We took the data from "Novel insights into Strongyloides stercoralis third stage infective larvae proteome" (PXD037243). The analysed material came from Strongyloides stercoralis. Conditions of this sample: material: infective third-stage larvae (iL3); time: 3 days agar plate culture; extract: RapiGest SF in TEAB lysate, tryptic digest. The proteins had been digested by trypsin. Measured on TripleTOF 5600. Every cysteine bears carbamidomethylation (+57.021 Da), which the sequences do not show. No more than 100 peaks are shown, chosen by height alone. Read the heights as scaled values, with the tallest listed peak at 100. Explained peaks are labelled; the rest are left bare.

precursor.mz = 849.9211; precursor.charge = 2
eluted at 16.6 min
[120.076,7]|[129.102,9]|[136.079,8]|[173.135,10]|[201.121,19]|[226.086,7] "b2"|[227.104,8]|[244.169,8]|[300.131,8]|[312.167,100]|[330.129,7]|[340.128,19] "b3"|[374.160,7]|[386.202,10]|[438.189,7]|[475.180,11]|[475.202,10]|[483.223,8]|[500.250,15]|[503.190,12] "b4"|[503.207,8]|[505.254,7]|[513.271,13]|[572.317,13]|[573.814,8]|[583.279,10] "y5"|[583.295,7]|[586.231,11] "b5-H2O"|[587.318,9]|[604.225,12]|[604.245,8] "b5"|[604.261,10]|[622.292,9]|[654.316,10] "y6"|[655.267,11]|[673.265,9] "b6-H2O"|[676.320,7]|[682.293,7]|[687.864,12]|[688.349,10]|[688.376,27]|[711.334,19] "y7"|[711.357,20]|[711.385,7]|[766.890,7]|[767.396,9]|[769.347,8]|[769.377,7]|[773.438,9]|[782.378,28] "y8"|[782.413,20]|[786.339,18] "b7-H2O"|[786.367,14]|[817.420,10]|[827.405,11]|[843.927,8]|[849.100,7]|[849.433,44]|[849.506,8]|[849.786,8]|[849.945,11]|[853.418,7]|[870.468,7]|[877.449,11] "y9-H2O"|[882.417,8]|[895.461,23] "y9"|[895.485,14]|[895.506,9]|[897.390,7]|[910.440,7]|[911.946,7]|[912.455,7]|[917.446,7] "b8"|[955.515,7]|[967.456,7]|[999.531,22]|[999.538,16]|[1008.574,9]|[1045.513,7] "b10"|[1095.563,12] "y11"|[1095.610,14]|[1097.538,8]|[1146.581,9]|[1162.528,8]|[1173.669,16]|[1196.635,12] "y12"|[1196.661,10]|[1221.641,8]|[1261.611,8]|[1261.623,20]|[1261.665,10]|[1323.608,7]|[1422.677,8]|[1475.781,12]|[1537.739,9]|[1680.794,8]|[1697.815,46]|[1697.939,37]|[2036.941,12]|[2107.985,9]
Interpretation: [Gln->pyro-Glu]-QNNYTSILAGASSFSR 90%
PTMs: cyclisation to pyroglutamate on the N-terminus
Chemical formula: C73H111N21O26
Calculated mass: 1697.8009 Da
Precursor error: +15.7 ppm
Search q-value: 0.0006
Order not fixed by the main ion series: Q1-N2, S6-I7, S12-R16